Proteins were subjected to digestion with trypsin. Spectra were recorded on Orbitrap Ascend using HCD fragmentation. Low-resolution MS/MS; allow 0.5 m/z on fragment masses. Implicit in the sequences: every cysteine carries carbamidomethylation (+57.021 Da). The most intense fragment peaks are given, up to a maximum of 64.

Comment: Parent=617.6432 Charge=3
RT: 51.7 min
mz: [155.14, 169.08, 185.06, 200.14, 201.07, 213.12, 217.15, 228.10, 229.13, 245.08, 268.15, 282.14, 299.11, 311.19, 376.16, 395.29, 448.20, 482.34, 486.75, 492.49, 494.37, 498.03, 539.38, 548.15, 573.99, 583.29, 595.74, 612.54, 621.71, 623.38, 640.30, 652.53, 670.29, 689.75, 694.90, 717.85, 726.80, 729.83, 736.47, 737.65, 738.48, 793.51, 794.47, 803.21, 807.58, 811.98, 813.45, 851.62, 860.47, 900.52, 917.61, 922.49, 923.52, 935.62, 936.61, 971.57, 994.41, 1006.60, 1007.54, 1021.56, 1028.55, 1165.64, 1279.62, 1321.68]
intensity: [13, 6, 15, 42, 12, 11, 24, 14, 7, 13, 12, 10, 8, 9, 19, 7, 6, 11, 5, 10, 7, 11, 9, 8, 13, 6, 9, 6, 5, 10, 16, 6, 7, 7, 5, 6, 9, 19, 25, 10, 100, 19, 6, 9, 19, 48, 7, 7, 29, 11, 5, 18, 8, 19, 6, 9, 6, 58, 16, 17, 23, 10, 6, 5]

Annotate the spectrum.
738.48 y14 2+; 811.98 y15 2+; 860.47 y16 2+; 1028.55 y10; 376.16 b3; 640.30 y12 2+; 155.14 y1; 268.15 y2; 900.52 y8; 482.34 y4; 1165.64 y11; 971.57 y9; 299.11 y5 2+; 813.45 y7; 851.62 y16-H2O 2+; 689.75 y13 2+; 1279.62 y12; 583.29 y11 2+

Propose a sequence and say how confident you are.
1. MPFPVNHGASSEDTLLK[+8.0142], probability 0.99